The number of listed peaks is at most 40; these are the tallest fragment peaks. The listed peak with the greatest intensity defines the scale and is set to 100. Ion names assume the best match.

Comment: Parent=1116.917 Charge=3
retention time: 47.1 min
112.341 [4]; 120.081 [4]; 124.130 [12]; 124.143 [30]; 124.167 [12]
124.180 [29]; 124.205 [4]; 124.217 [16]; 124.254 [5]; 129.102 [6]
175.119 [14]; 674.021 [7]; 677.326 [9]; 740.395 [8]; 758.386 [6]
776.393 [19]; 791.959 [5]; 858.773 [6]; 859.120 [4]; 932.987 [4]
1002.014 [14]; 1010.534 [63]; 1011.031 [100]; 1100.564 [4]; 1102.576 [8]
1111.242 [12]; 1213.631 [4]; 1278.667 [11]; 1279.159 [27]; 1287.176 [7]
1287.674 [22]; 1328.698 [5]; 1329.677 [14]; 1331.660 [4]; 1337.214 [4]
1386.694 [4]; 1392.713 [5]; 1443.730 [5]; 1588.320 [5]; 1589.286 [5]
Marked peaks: [(175.119, "y1 +R"), (740.395, "y12++"), (1010.534, "y17++"), (1287.176, "y22++"), (677.326, "b7"), (776.393, "b8 +V"), (1329.677, "b13"), (1002.014, "y17-NH3++"), (1278.667, "y22-NH3++"), (1588.320, "y28-NH3++"), (758.386, "b8-H2O"), (129.102, "a2"), (1111.242, "precursor-NH3+++"), (1011.031, "y17++ isotope"), (1279.159, "y22-NH3++ isotope")]
Best match: VGGATYQVPLEVDPARSESLAMRWIVNYAR, low, 60%
Precursor neutral mass: 3347.729 Da

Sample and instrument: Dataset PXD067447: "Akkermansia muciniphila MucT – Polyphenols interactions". Taxon: Akkermansia muciniphila ATCC BAA-835. Sample conditions: strain: MucT (ATCC BAA-835); material: cells; medium: basal medium; treatment: vehicle control; time: 12 h. For digestion, trypsin was used. Instrument: Orbitrap Exploris 480; fragmentation: HCD.